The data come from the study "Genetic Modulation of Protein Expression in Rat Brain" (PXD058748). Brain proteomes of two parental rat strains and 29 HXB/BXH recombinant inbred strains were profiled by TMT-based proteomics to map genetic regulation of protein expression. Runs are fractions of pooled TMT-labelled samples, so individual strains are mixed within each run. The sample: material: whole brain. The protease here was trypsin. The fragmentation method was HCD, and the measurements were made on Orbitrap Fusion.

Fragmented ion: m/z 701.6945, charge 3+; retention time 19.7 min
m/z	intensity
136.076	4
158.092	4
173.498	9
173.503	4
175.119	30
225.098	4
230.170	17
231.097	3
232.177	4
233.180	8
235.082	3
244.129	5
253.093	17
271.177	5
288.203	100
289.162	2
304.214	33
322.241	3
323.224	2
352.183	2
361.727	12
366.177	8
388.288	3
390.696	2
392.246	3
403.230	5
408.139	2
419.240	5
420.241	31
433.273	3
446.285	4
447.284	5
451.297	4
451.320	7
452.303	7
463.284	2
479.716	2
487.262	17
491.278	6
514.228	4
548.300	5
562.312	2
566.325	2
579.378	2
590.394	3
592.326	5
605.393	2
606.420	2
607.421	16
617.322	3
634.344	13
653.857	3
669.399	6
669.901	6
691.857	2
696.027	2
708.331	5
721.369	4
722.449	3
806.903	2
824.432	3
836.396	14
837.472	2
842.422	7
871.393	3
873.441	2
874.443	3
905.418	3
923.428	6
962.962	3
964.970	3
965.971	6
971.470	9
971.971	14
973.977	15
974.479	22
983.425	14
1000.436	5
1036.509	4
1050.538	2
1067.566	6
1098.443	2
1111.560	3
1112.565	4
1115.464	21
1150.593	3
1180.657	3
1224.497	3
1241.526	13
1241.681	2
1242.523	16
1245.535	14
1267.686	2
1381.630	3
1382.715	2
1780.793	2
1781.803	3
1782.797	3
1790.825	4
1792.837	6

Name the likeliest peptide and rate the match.
(+304.21)-DATEDSITEDDK(+304.21)R (confident, 99%)

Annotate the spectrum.
ion	m/z
y1-NH3	158.09
y1	175.12
y2(2+)	304.21
y3(2+)	361.73
a1	392.25
y4(2+)	419.24
b1	420.24
a2	463.28
b2	491.28
y2-NH3	590.39
b3	592.33
y2	607.42
y8(2+)	634.34
y9(2+)	691.86
b4	721.37
y3	722.45
y11(2+)	806.90
b5	836.40
y4	837.47
y12(2+)	842.42
b6-H2O	905.42
b6	923.43
b7	1036.51
y6-NH3	1050.54
y6	1067.57
y7	1180.66
y8	1267.69
b10	1381.63
y9	1382.72

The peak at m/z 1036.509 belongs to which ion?
For m/z 1036.509, the assignment is b7: the first 7 residues (DATEDSI), charge 1+.

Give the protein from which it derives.
Overexpressed in colon carcinoma 1 protein homolog (P0CD96), residues 23 to 35 (shared; other genes: 1).